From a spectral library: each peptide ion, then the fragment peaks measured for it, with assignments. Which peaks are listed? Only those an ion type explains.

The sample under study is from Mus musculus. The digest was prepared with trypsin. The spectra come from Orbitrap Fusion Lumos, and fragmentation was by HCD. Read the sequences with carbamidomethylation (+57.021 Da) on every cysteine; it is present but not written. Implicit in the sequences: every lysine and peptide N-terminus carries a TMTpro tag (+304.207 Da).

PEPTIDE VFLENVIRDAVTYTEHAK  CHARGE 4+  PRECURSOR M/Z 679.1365
110.071 790 Imm-H
120.081 121 Imm-F
136.076 207 Imm-Y
243.134 203 int. LE
305.215 195 tag ion
330.212 701 y3 2+
404.283 131 b1
451.320 999 y1
522.358 959 y2
659.417 211 y3
731.428 149 b10 2+
780.958 293 b11 2+
822.478 145 b12-H2O 2+
831.482 460 b12 2+
913.014 152 b13 2+
954.530 186 b14-H2O 2+
963.535 244 b14 2+
1019.050 147 b15-H2O 2+
1028.059 529 b15 2+
Match confidence: 99%

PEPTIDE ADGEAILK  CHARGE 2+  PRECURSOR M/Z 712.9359
305.214 336 tag ion
376.252 193 b1
451.320 999 y1
491.280 449 b2
564.405 463 y2
677.344 355 b4
677.488 176 y3
748.380 595 b5
748.524 219 y4
861.464 679 b6
934.588 277 y6
974.549 359 b7
Match confidence: 99%

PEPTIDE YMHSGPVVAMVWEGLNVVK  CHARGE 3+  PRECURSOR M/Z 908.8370
110.071 53 Imm-H
159.091 67 Imm-W
285.156 54 int. GLN
305.214 118 tag ion
412.209 62 b4 2+
431.713 76 b5-H2O 2+
440.719 199 b5 2+
451.320 528 y1
468.278 54 b1
489.245 149 b6 2+
538.780 519 b7 2+
550.389 467 y2
588.314 583 b8 2+
599.319 134 b2
623.833 999 b9 2+
649.458 160 y3
689.352 393 b10 2+
708.384 57 a3
736.377 187 b3
738.888 112 b11 2+
763.501 173 y4
823.411 81 b4
880.433 92 b5
896.454 62 b13 2+
933.604 163 y6
1062.648 93 y7
1076.550 63 b7
Match confidence: 99%

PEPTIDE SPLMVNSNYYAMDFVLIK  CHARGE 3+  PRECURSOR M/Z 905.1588
104.053 55 Imm-M
120.081 90 Imm-F
136.076 255 Imm-Y
202.082 92 int. NS
214.118 66 int. VN
235.108 92 int. YA
247.074 61 int. MD
305.214 92 tag ion
316.126 59 int. NSN
318.112 65 int. AMD
392.247 319 b1
451.320 999 y1
481.176 79 int. YAMD
564.404 711 y2
574.388 70 a3
602.384 392 b3
677.488 530 y3
705.431 58 a4
733.424 744 b4
776.558 171 y4
832.493 584 b5
923.627 74 y5
946.537 179 b6
1033.569 72 b7
1038.654 71 y6
1147.612 192 b8
1310.674 88 b9
Match confidence: 99%

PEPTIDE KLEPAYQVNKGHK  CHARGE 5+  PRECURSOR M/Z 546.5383
101.071 89 Imm-Q
110.071 79 Imm-H
136.076 475 Imm-Y
292.129 59 int. YQ
294.694 97 y2 2+
305.215 231 tag ion
369.262 146 b1 2+
425.804 160 b2 2+
451.321 355 y1
490.326 892 b3 2+
538.852 100 b4 2+
539.355 163 y4 2+
574.371 999 b5 2+
588.381 117 y2
596.377 322 y5 2+
645.402 219 y3
645.912 172 y6 2+
655.903 321 b6 2+
701.430 66 y7-NH3 2+
709.941 59 y7 2+
719.933 215 b7 2+
875.518 89 y10 2+
Match confidence: 99%

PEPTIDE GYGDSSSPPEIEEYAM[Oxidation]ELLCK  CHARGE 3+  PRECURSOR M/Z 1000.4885
136.076 88 Imm-Y
219.080 98 int. AM[Oxidation]
259.093 91 int. EE
277.086 132 int. M[Oxidation]E
305.216 182 tag ion
324.156 288 int. PPE
348.122 87 int. AM[Oxidation]E
390.170 124 int. M[Oxidation]EL
437.240 193 int. PPEI
451.320 593 y1
566.284 186 int. PPEIE
611.351 836 y2
695.326 189 int. PPEIEE
697.347 318 b4
724.438 514 y3
784.383 203 b5
837.520 209 y4
871.411 220 b6
930.448 266 a7
940.437 424 b7-H2O
958.446 999 b7
1281.606 139 b10
1394.688 131 b11
Match confidence: 99%